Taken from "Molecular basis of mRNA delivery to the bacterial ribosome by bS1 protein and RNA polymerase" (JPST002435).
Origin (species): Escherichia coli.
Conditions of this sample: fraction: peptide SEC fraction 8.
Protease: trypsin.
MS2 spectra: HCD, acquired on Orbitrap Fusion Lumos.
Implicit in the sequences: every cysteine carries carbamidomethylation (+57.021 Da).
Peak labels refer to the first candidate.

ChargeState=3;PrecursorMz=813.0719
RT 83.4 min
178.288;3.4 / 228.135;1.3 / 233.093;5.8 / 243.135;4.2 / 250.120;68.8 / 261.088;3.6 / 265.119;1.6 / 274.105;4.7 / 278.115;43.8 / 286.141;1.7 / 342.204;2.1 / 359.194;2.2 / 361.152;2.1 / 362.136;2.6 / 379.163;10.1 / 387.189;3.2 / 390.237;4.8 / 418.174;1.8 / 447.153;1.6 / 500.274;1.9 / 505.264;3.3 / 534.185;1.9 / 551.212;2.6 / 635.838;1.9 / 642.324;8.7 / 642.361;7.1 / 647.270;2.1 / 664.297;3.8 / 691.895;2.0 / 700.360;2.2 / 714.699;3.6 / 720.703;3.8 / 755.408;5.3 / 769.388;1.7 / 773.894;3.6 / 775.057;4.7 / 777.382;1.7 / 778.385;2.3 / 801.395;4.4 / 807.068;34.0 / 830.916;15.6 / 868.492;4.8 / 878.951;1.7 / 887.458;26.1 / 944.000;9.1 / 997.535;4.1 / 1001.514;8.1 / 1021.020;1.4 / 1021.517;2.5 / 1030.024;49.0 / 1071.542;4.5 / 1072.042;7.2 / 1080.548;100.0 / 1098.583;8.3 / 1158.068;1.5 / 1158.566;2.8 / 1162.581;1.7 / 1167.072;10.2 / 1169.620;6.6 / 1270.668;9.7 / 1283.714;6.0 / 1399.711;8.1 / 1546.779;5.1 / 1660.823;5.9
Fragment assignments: y4 = 390.237, y5 +D = 505.264, y6 +H = 642.324, y7 +L = 755.408, y8 +L = 868.492, y9 +E = 997.535, y10 +T = 1098.583, y11 +A = 1169.620, y12 +T = 1270.668, y12^2+ = 635.838, y13 +E = 1399.711, y13^2+ = 700.360, y14 +F = 1546.779, y14^2+ = 773.894, y15 +N = 1660.823, y15^2+ = 830.916, y16^2+ +L = 887.458, y17^2+ +I = 944.000, y18^2+ +D = 1001.514, y19^2+ +G = 1030.024, y20^2+ +T = 1080.548, y20^3+ = 720.703, y21^3+ +Y = 775.057, b2 +NY = 278.115, b3 +T = 379.163, b5 +GD = 551.212, b6 +I = 664.297, b7 +L = 777.382, y16-NH3^2+ = 878.951, y19-H2O^2+ = 1021.020, y19-NH3^2+ = 1021.517, y20-H2O^2+ = 1071.542, y20-NH3^2+ = 1072.042, b2-NH3 = 261.088, b3-H2O = 361.152, b3-NH3 = 362.136, b4-H2O = 418.174, b5-NH3 = 534.185, b6-NH3 = 647.270, a2 = 250.120, p-H2O^3+ = 807.068, LN internal = 228.135, EL internal = 243.135, YT internal = 265.119, TGD internal = 274.105, GDI internal = 286.141, DIL internal = 342.204, TGDI internal = 387.189
Best candidate: NYTGDILNFETATELLHDSGVK
Confidence in the match: very high, 99%
Modifications: none | Theoretical neutral mass: 2436.1809 Da | Precursor error: +5.3 ppm | Explained intensity: 90% | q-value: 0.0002 | Source protein: PEP-dependent dihydroxyacetone kinase, dihydroxyacetone-binding subunit DhaK (dhaK, P76015) | Organism: Escherichia coli | Neutral mass: 2436.194 Da | Residues the ladder does not order: S19-K22